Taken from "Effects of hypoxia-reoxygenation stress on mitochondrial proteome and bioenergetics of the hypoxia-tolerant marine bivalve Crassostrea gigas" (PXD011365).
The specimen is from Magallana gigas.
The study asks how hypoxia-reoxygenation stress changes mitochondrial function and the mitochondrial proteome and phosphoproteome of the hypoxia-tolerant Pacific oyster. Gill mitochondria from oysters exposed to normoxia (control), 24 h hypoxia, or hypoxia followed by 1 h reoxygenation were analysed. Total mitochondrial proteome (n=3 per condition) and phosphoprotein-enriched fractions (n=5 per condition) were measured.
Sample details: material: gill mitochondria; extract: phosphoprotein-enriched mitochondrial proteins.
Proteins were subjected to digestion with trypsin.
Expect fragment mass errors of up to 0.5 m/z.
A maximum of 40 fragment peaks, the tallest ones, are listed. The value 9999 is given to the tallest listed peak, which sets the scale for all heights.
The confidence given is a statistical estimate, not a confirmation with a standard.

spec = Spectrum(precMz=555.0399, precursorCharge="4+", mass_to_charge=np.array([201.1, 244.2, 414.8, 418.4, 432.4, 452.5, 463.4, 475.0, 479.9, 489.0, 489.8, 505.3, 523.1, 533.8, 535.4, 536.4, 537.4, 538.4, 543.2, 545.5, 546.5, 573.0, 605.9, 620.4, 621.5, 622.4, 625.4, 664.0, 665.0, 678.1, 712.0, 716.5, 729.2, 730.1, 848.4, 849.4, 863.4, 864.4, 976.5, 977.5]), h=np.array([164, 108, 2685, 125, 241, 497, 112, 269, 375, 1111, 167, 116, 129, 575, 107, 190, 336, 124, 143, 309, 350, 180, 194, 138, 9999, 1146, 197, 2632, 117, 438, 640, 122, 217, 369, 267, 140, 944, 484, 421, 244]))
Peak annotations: 414.8 y_11 3+; 432.4 b_7 2+; 452.5 y_12 3+; 489.0 b_8 2+; 537.4 b_9 2+; 621.5 y_11 2+; 664.0 y_17 3+; 678.1 y_12 2+; 863.4 b_7; 864.4 b_7 M+1; 976.5 b_8; 977.5 b_8 M+1
Proposed peptides:
1) DLDKPFFLPVEHVM[Oxidation]SITGR - near certain, 99%
Precursor mass error: +0.2 ppm
Intensity explained: 74%
Cleavages seen: 4 of 18